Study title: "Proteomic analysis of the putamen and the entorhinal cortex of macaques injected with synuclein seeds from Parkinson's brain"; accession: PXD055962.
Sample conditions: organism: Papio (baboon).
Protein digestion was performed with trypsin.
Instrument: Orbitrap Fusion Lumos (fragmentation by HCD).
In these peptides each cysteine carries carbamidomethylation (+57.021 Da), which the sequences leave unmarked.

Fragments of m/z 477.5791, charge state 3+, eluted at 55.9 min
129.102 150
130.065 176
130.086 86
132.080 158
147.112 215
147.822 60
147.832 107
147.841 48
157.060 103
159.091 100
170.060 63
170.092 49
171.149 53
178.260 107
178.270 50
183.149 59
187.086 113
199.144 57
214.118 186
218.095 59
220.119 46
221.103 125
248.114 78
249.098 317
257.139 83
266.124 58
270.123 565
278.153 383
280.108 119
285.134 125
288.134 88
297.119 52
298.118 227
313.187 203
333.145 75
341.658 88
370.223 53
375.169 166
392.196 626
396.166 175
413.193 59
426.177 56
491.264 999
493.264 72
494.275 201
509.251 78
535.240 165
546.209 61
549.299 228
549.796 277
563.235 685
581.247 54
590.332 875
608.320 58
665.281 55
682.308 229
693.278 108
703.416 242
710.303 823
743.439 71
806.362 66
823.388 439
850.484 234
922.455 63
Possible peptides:
1) EWQHFLVVNMK (prob. 99%)
PTMs: none
Elemental formula: C67H99N17O16S
Monoisotopic mass: 1429.7176 Da
Intensity explained: 66%
Backbone bonds with an ion: 8 of 10
Protein match: Phosphatidylethanolamine-binding protein 1 (PEBP1, A0A2I3M4D9)
Position in protein: 83-93
Interpreted peaks:
m/z 491.264: y4
m/z 590.332: y5
m/z 710.303: b5-H2O
m/z 563.235: b4-H2O
m/z 392.196: y3
m/z 823.388: b6-H2O
m/z 278.153: y2
m/z 549.796: y9-NH3++
m/z 703.416: y6
m/z 850.484: y7
m/z 298.118: b2-H2O
m/z 147.112: y1
m/z 313.187: internal VVN
m/z 494.275: y8++
m/z 214.118: internal VN
m/z 375.169: y3-NH3
m/z 129.102: y1-H2O
m/z 285.134: internal HF
m/z 159.091: imm. W
m/z 288.134: a2
m/z 130.086: y1-NH3
m/z 257.139: internal HF-CO
m/z 922.455: b7-H2O
m/z 413.193: internal QHF
m/z 266.124: internal QH
m/z 199.144: internal VV
m/z 426.177: b3-H2O
m/z 581.247: b4
m/z 171.149: internal VV-CO